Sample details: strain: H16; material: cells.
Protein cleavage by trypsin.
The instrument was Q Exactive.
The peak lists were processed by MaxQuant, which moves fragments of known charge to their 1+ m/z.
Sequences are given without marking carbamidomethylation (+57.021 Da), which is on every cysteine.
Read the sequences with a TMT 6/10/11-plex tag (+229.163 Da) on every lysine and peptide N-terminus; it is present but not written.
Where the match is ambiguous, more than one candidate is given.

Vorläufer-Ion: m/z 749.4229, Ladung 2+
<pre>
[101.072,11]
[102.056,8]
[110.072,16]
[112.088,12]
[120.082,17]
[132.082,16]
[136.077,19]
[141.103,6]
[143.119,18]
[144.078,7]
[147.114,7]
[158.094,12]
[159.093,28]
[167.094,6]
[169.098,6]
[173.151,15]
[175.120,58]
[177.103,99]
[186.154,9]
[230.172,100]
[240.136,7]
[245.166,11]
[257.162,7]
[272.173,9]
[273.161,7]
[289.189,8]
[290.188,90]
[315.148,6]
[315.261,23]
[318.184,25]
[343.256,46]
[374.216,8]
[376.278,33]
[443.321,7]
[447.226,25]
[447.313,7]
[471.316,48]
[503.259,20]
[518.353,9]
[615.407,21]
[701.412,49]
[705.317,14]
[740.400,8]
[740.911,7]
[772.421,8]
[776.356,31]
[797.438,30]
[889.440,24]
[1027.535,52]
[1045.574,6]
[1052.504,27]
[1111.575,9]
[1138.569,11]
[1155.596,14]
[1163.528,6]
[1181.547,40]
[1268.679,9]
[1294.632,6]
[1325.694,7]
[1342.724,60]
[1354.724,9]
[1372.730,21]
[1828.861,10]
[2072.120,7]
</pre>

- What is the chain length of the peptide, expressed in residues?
  Residues: 11.

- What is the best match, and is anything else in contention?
  LQPGGDWQIVR, probability 99%

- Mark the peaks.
  101.072 (Q immonium) | 112.088 (R-17 immonium) | 158.094 (y1-17) | 159.093 (W immonium) | 175.120 (y1) | 230.172 (whole tag) | 257.162 (y2-17) | 315.261 (a1) | 343.256 (b1) | 443.321 (a2) | 471.316 (b2) | 701.412 (y5) | 740.911 (parent-17(2+)) | 797.438 (b6) | 1027.535 (y9) | 1111.575 (b8) | 1138.569 (y10-17) | 1155.596 (y10)

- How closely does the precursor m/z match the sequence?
  The m/z calculates to 749.4224, so the error is +0.7 ppm.